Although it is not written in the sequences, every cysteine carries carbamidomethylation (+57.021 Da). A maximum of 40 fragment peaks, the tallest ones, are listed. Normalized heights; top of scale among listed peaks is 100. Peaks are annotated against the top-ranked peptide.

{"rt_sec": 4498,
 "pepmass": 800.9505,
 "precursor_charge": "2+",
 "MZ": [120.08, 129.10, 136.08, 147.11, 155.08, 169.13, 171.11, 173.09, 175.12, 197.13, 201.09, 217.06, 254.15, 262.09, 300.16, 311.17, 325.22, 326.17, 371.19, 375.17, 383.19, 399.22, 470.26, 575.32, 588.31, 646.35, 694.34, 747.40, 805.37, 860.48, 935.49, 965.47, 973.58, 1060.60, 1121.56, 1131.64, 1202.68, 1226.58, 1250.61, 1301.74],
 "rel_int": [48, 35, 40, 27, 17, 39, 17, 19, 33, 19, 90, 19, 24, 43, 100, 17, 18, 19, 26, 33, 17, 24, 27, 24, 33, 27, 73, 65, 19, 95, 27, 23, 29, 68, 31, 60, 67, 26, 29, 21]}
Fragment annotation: {"175.12": "y1", "575.32": "y5", "646.35": "y6", "747.40": "y7", "860.48": "y8", "1060.60": "y10", "1131.64": "y11", "1202.68": "y12", "1301.74": "y13", "201.09": "b2", "300.16": "b3", "399.22": "b4", "470.26": "b5", "173.09": "a2", "171.11": "internal-VA"}
Ranking:
1) AEVVAASILTASEIAR | very strong, 99%
Molecular formula: C69H121N19O24
Calculated monoisotopic mass: 1599.8832 Da
Backbone bonds with an ion: 10 of 15
From protein: Peroxisomal enoyl-coenzyme A hydratase (Esi_0000_0579, D8LBQ0)
Organism: Ectocarpus siliculosus
Probably mixed in: M(ox)NINFFETPTGWK (2+, m/z 800.88): y1 147.11, b2 262.09, b3 375.17, y5 588.31, y8 965.47, y10 1226.58

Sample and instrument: Sample organism: Ectocarpus siliculosus. Sample details: strain: Ec32; material: histones from isolated nuclei; extract: acid-extracted histones, SDS-PAGE gel band, protease digest. Protease for the digest: trypsin. The spectra come from Q Exactive HF-X, and fragmentation was by HCD.